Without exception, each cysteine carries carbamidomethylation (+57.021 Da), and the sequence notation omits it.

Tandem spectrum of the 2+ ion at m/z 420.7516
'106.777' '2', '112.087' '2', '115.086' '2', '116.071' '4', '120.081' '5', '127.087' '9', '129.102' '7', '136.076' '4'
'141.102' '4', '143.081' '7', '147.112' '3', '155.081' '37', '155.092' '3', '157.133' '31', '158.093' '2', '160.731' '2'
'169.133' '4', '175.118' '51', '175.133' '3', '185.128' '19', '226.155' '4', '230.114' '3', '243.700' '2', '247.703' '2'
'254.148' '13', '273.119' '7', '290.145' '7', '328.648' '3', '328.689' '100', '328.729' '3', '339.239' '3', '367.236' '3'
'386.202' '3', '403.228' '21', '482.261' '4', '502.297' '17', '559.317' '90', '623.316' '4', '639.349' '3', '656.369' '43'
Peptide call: IAPGVIDR (prob. 0.99)
PTMs: none | Chemical formula: C37H65N11O11 | Calculated monoisotopic mass: 839.4865 Da | Intensity explained: 86% | Bond coverage: 6 of 7 | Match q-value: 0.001 | Observed mass: 839.489 Da | Residues whose order the peaks leave open: I1-A2
Interpreted peaks:
imm(R-17) 112.09
PG-28 internal 127.09
PG internal 155.08
a2 157.13
y1-17 158.09
y1 175.12
b2 185.13
PGV internal 254.15
y2-17 273.12
y2 290.15
y6^2 328.69
y3-17 386.20
y3 403.23
PGVID internal 482.26
y4 502.30
y5 559.32
y6-17 639.35
y6 656.37

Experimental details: The sample was digested using trypsin. Fragmentation was carried out by HCD, with Q Exactive as the instrument.